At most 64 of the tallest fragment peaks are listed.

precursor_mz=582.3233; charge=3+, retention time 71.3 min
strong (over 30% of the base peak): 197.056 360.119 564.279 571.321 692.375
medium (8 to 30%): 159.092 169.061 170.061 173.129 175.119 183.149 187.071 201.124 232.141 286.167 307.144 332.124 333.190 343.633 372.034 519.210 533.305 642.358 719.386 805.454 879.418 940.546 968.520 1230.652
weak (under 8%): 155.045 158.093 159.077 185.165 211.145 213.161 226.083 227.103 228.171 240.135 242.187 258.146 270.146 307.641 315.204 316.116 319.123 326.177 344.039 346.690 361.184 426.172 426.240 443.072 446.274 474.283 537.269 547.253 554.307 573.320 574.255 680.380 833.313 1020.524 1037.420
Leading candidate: ISSVKPLSQYAPIEGR [99%]
Theoretical neutral mass: 1743.9519 Da
Error: -2.2 ppm
Share of listed intensity explained: 24%
Cleavages seen: 8 of 15
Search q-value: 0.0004
From protein: Uncharacterized protein (A0A8R1WJ16)
Neutral mass: 1743.948 Da
Peak assignments:
y5: 571.321
y1: 175.119
y11: 1230.652
y2: 232.141
y6: 642.358
a2: 173.129
b2: 201.124
y5^2: 286.167
b9: 940.546
y3: 361.184
y1-NH3: 158.093
internal SVK: 315.204
b3-H2O: 270.146

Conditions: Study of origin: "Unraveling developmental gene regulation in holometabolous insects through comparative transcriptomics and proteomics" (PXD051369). Organism of origin: Bombyx mori. The sample: material: whole animal; time: egg, freshly laid (white); stage: egg. For digestion, trypsin was used. Fragmentation by HCD; spectra measured on Orbitrap Exploris 480.